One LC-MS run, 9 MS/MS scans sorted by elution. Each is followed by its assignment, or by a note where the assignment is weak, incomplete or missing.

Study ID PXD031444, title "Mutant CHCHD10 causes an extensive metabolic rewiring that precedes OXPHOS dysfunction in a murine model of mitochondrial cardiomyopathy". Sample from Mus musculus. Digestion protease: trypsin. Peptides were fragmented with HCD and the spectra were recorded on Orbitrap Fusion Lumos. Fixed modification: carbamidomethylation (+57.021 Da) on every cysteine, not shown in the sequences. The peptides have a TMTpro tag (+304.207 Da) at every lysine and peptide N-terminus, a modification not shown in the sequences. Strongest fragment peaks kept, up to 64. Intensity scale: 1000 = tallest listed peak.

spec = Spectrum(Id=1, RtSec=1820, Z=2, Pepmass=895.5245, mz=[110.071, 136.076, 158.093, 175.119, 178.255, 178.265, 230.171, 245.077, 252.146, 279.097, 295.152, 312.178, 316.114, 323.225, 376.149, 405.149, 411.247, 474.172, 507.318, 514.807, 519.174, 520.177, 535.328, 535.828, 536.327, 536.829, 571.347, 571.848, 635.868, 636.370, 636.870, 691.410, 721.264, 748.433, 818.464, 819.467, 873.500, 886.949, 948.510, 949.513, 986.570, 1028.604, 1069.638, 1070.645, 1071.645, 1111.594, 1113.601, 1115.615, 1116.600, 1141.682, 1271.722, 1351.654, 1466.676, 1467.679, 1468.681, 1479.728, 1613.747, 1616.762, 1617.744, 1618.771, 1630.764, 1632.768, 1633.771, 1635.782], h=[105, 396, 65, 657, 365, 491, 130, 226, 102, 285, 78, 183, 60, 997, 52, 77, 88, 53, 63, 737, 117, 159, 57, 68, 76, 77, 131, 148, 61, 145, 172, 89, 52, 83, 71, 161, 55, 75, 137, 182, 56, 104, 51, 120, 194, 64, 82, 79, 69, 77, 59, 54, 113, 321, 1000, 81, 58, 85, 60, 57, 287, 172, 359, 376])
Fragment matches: nothing assigned
Top hit: no confident match
Neutral mass: 1789.034 Da

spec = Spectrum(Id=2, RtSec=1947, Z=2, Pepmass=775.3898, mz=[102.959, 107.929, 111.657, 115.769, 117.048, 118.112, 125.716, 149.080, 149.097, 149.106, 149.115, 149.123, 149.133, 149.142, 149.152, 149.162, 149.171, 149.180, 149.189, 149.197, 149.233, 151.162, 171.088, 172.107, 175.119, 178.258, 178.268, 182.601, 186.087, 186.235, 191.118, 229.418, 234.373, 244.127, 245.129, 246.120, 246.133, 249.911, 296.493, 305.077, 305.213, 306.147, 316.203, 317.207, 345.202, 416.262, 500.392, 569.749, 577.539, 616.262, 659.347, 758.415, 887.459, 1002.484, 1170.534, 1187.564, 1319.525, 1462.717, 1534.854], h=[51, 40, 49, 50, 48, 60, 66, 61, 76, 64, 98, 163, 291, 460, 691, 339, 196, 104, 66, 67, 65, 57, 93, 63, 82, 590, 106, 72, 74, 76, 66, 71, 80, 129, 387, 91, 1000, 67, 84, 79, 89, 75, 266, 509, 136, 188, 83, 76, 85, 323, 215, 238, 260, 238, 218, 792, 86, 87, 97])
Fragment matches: nothing assigned
Top hit: unknown
Neutral mass: 1548.765 Da

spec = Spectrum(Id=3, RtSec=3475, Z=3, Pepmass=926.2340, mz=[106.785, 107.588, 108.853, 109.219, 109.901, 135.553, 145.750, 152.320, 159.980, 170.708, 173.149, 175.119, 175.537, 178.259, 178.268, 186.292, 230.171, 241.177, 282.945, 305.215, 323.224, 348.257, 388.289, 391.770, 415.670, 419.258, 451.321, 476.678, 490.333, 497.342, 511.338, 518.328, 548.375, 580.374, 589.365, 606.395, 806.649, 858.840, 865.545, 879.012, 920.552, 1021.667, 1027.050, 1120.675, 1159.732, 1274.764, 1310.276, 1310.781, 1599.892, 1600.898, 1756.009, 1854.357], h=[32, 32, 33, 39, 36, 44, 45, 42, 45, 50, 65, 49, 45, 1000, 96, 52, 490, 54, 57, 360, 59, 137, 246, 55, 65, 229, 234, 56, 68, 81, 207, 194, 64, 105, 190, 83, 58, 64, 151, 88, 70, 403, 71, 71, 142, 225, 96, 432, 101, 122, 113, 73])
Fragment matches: nothing assigned
Top hit: unknown
Neutral mass: 2775.680 Da

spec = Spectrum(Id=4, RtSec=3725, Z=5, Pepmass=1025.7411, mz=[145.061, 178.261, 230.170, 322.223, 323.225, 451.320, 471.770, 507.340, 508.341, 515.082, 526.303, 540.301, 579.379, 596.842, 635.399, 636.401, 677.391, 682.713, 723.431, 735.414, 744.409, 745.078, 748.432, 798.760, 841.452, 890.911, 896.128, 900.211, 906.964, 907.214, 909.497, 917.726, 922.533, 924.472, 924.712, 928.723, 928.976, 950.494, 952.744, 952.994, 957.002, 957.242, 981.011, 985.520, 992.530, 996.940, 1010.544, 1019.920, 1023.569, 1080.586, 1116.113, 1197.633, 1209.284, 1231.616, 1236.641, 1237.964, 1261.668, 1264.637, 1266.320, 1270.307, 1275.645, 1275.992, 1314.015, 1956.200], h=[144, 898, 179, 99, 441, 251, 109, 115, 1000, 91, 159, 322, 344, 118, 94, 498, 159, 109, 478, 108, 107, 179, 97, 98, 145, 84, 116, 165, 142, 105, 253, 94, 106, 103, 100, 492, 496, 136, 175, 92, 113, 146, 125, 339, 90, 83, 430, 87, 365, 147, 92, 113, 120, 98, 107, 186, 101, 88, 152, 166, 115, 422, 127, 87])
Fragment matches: nothing assigned
Top hit: unknown
Neutral mass: 5123.669 Da

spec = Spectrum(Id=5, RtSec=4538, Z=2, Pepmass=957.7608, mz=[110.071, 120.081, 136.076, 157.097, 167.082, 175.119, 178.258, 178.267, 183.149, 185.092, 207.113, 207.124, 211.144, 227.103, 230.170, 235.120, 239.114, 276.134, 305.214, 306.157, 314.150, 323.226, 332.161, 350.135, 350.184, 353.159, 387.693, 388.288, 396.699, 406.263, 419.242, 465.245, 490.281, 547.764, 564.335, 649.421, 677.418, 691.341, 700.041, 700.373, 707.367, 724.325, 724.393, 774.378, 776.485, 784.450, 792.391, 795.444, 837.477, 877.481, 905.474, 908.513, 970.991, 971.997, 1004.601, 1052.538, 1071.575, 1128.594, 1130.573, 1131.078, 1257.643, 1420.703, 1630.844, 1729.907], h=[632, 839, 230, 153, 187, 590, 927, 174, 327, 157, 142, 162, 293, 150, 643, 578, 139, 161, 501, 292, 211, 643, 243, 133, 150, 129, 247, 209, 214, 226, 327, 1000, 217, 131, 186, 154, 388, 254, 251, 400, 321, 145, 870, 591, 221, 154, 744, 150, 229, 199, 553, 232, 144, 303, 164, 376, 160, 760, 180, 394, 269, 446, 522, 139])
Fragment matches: nothing assigned
Top hit: no confident match
Neutral mass: 1913.507 Da

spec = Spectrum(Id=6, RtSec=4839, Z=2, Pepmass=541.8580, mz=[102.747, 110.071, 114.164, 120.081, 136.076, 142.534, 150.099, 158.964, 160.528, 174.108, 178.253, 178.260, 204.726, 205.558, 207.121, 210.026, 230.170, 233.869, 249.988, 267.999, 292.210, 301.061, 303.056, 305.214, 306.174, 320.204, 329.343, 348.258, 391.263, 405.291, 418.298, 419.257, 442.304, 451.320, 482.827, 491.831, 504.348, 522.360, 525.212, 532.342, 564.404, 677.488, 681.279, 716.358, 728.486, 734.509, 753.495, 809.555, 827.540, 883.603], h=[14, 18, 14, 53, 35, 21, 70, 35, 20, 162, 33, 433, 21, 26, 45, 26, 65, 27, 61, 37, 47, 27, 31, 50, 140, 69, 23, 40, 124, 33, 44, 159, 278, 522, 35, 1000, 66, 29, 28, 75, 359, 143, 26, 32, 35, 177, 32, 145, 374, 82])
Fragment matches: nothing assigned
Top hit: none found
Neutral mass: 1081.701 Da

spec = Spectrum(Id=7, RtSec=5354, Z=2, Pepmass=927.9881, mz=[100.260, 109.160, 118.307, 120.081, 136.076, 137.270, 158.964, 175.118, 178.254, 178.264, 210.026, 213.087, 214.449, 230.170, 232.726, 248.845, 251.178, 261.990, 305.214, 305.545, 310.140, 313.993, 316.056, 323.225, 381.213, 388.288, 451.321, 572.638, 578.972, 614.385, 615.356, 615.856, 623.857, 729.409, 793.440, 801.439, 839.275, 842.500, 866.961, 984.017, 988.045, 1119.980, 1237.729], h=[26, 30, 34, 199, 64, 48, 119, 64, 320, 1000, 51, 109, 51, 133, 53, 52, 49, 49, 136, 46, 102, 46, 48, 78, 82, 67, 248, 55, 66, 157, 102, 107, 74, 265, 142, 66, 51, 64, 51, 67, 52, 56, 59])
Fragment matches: nothing assigned
Top hit: unassigned
Neutral mass: 1853.962 Da

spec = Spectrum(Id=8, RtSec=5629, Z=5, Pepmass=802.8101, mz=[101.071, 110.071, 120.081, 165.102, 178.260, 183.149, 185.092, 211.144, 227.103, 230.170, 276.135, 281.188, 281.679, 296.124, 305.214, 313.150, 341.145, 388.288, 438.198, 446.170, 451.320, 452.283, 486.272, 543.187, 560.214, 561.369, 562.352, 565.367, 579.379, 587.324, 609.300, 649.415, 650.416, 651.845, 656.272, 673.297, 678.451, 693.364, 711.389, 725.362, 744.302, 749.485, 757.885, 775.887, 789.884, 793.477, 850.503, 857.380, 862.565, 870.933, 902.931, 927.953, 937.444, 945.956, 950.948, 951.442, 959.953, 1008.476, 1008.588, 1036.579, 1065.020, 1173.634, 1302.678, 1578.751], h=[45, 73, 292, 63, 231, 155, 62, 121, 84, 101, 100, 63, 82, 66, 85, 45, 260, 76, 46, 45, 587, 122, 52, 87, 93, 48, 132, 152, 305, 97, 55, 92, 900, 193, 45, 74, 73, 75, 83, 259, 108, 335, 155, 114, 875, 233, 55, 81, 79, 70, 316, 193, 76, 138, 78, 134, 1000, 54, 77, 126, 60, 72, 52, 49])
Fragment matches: nothing assigned
Top hit: no peptide assigned
Neutral mass: 4009.014 Da
Several fragments fit a peptide of similar m/z: FILDGWHEM[Oxidation]EPENPLFQPSPSM[Oxidation]NNLVAQK (5+, m/z 802.61): y1 451.320, b2 565.367, y2 579.379, y3 650.416, b3 678.451, y4 749.485, b4 793.477, b5 850.503, y5 862.565, b6 1036.579, b7 1173.634, b8 1302.678, b10 1578.751

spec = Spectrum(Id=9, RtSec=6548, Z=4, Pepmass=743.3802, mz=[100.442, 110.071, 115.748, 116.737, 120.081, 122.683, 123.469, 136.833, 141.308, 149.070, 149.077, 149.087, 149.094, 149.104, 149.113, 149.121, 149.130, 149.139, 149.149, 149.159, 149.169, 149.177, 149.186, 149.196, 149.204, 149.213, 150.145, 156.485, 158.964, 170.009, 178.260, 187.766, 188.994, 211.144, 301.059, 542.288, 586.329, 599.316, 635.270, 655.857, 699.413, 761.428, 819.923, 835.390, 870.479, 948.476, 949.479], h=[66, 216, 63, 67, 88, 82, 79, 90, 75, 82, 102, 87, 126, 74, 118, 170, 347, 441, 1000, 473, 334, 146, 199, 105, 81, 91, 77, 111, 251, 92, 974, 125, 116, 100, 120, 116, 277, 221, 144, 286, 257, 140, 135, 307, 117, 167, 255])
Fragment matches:
y4	635.270
y6 +SI	835.390
y7 +I	948.476
b3 +GSH	586.329
b4 +I	699.413
b9^2+	599.316
b10^2+ +I	655.857
imm. H	110.071
Top hit: GSHIPENTGIPLMEELISIYCHR (fairly confident)
Precursor mass error: -4.9 ppm; Matched intensity: 20%; Species: Mus musculus; Neutral mass: 2969.492 Da